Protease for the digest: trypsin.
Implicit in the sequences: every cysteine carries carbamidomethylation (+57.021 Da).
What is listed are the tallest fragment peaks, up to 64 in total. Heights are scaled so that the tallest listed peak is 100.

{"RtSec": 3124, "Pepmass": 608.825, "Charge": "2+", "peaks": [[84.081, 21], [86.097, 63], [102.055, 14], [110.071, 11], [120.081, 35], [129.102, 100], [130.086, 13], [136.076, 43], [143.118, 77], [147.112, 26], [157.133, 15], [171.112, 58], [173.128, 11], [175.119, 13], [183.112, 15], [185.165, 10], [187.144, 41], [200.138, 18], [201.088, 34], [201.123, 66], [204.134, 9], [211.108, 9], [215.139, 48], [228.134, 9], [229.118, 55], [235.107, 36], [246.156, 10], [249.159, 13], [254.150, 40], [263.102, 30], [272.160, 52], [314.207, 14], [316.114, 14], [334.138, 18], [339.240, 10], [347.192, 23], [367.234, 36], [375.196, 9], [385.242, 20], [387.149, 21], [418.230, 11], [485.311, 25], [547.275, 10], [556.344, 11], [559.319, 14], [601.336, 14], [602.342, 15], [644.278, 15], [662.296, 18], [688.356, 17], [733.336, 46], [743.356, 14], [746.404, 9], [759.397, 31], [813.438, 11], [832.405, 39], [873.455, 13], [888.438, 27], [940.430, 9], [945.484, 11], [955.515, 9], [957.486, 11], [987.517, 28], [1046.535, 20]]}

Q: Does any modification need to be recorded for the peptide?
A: The answer is no.

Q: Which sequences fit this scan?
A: AVTLVADEAKEA, probability 99%

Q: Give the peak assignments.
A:
m/z 84.081: imm K-NH3
m/z 86.097: imm L/I
m/z 102.055: imm E
m/z 143.118: a2+
m/z 171.112: b2+
m/z 201.088: y2-H2O+
m/z 254.150: b3-H2O+
m/z 272.160: b3+
m/z 314.207: internal VTL
m/z 316.114: internal ADE
m/z 347.192: y3+
m/z 367.234: b4-H2O+
m/z 385.242: b4+
m/z 387.149: internal ADEA
m/z 418.230: y4+
m/z 547.275: y5+
m/z 644.278: y6-H2O+
m/z 662.296: y6+
m/z 733.336: y7+
m/z 832.405: y8+
m/z 945.484: y9+
m/z 1046.535: y10+
Likely co-fragmented peptide: DFAAEQAPIQK, 2+, precursor 609.31. Ions: y1+ 147.112, b2+ 263.102, b3+ 334.138, y4+ 485.311, y5+ 556.344, y9+ 955.515